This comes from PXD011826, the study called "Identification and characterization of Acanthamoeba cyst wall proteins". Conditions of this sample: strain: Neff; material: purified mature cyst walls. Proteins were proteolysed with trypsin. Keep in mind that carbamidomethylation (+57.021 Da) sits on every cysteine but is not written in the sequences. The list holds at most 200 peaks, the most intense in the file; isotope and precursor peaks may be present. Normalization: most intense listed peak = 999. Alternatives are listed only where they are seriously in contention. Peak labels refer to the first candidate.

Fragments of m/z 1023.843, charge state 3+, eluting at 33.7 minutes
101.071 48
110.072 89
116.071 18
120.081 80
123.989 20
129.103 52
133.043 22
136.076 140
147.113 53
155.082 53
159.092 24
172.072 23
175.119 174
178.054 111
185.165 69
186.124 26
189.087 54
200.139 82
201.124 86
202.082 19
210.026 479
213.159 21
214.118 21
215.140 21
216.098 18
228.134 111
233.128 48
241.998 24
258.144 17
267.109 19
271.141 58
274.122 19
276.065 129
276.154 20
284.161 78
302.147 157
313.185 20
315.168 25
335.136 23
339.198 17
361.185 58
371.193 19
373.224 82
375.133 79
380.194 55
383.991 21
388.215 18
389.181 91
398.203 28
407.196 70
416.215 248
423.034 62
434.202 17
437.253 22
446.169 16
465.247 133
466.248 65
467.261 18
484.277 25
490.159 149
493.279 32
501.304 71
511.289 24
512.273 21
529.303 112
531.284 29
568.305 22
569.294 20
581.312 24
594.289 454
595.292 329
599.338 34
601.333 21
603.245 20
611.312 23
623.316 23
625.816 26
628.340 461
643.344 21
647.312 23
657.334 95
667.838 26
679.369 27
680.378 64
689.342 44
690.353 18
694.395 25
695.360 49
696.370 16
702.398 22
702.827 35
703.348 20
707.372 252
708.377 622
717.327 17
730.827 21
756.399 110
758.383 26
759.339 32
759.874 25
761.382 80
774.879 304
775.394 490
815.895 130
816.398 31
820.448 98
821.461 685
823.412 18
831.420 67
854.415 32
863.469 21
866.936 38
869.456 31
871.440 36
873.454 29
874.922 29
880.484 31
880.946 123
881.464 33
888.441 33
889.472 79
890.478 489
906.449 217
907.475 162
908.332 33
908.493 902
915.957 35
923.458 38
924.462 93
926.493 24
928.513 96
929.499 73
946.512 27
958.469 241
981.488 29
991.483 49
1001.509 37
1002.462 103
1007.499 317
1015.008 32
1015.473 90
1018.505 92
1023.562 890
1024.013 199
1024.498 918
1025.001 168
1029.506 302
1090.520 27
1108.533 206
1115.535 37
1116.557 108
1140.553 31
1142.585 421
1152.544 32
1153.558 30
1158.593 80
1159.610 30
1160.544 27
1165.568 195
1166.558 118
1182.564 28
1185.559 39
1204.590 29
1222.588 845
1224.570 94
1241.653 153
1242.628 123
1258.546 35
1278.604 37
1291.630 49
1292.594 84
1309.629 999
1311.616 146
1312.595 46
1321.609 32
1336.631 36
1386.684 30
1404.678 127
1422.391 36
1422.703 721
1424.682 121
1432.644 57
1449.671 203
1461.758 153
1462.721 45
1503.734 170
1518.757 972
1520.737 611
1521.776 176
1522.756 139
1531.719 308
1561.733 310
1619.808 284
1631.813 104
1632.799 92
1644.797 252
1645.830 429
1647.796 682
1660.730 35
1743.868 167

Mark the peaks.
175.12 -> y1, 361.19 -> y3, 531.28 -> y5, 628.34 -> y6, 775.39 -> y7, 388.22 -> y7^2, 906.45 -> y8, 1007.50 -> y9, 1108.53 -> y10, 1165.57 -> y11, 1222.59 -> y12, 1309.63 -> y13, 1422.70 -> y14, 1521.78 -> y15, 761.38 -> y15^2, 276.07 -> b2, 375.13 -> b3, 490.16 -> b4, 603.25 -> b5, 759.34 -> b6, 1002.46 -> b8, 1115.54 -> b9, 1278.60 -> b10, 1449.67 -> b12, 774.88 -> b13^2, 1647.80 -> b14, 880.95 -> b15^2, 924.46 -> b16^2, 981.49 -> b18^2, 611.31 -> y6-17, 758.38 -> y7-17, 888.44 -> y8-18, 1090.52 -> y10-18, 1204.59 -> y12-18, 1291.63 -> y13-18, 1292.59 -> y13-17, 1404.68 -> y14-18, 703.35 -> y14-17^2, 1503.73 -> y15-18, 1432.64 -> b12-17, 1531.72 -> b13-17, 815.90 -> b14-17^2, 1743.87 -> b15-17, 915.96 -> b16-17^2, 133.04 -> a1, 1619.81 -> a14, 202.08 -> internal SGG, 216.10 -> internal GGT, 258.14 -> internal LSG, 271.14 -> internal GNV, 302.15 -> internal FPG, 313.19 -> internal NVV, 315.17 -> internal LSGG, 335.14 -> internal YGN, 434.20 -> internal YGNV, 120.08 -> Imm-F, 136.08 -> Imm-Y, 816.40 -> b14-17^2 isotope

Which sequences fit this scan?
CDVDIRKDLYGNVVLSGGTTMFPGIADR
Posterior probability: 0.99
Could also be: -

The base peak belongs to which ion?
m/z 1309.629 is identified as y13, representing the last 13 residues (SGGTTMFPGIADR), charge 1+.

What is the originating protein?
Actin1 (ACA1_284850, L8H9T7), residues 479 to 506 (other genes whose proteins hold it: 5).

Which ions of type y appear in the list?
y1, y3, y5, y6, y7, y8, y9, y10, y11, y12, y13, y14 and y15.